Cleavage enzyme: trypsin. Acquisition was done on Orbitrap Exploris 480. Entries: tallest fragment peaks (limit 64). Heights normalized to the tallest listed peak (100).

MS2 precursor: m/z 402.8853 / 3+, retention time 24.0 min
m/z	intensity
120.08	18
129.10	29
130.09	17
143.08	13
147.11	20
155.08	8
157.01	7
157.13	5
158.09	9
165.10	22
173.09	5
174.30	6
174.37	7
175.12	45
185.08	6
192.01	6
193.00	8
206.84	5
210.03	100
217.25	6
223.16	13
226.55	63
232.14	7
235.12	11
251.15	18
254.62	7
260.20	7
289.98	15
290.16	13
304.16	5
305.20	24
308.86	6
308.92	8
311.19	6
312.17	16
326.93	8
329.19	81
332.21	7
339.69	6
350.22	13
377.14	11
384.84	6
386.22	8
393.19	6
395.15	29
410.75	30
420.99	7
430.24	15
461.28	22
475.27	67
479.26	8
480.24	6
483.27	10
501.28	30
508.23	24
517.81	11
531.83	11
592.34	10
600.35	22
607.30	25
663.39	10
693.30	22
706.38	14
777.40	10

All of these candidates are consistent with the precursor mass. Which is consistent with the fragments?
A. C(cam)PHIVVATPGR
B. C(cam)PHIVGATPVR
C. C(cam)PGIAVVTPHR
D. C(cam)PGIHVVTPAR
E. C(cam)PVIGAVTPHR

Candidate A. Matched fragment ions of the b and y series: 14 for A, 7 for B, 1 for C, 1 for D and 1 for E.

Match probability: 0.99
Fragment matches: 175.12 -> y1, 232.14 -> y2, 329.19 -> y3, 165.10 -> y3²⁺, 430.24 -> y4, 501.28 -> y5, 600.35 -> y6, 395.15 -> b3, 508.23 -> b4, 254.62 -> b4²⁺, 607.30 -> b5, 304.16 -> b5²⁺, 706.38 -> b6, 777.40 -> b7, 158.09 -> y1-NH3, 312.17 -> y3-NH3, 483.27 -> y5-H2O, 377.14 -> b3-H2O, 350.22 -> internal HIV